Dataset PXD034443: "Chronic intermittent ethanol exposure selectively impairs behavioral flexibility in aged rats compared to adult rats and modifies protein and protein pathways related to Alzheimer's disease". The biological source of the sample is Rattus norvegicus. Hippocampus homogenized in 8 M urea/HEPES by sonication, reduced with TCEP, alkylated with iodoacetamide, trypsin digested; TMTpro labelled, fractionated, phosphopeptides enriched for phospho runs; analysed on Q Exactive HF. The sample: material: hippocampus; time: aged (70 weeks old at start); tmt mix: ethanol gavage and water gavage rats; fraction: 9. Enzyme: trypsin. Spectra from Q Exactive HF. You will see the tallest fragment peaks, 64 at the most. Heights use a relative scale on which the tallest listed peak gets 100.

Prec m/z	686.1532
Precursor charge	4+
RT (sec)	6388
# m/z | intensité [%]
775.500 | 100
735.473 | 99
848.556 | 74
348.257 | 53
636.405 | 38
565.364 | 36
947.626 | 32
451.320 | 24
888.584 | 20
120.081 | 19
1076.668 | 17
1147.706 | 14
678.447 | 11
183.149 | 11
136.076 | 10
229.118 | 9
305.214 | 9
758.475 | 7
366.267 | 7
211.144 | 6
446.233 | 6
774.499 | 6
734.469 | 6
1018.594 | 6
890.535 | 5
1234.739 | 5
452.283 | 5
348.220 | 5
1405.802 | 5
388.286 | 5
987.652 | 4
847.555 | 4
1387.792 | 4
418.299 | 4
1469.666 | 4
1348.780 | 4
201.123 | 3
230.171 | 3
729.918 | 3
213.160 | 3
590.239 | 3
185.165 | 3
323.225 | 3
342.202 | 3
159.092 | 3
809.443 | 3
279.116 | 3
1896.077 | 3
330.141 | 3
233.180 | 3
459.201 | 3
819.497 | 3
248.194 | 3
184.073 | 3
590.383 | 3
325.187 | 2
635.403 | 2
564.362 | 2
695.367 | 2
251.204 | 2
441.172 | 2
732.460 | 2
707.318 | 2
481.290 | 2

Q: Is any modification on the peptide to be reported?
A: Yes. Modification list: a TMTpro tag on the N-terminus and a TMTpro tag on K21.

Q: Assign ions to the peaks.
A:
mz,ion
451.320,y1 +K[TMTpro]
678.447,y3 +LN
775.500,y4 +P
888.584,y5 +L
987.652,y6 +V
452.283,b1 +[TMTpro]-F
565.364,b2 +L
636.405,b3 +A
735.473,b4 +V
848.556,b5 +I
947.626,b6 +V
1076.668,b7 +E
1147.706,b8 +A
1234.739,b9 +S
1348.780,b11 +GG
1405.802,b12 +G
758.475,y4-NH3
1387.792,b12-H2O
183.149,int. LP-CO
185.165,int. VI-CO
201.123,int. VE-CO
211.144,int. LP
213.160,int. VI
229.118,int. VE
279.116,int. FM
325.187,int. PLN
342.202,int. IVE
120.081,imm F
305.214,cleaved tag

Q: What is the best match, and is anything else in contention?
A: {"[TMTpro]-FLAVIVEASGGGAFMVLPLNK[TMTpro]": "99%"}

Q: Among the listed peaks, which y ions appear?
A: y1, y3, y4, y5 and y6.

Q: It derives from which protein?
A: Coronin-1B (Coro1b, O89046), residues 47 to 67.

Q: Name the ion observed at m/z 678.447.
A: The peak at m/z 678.447 is assigned to y3, which represents the last 3 residues (LNK), charge 1+.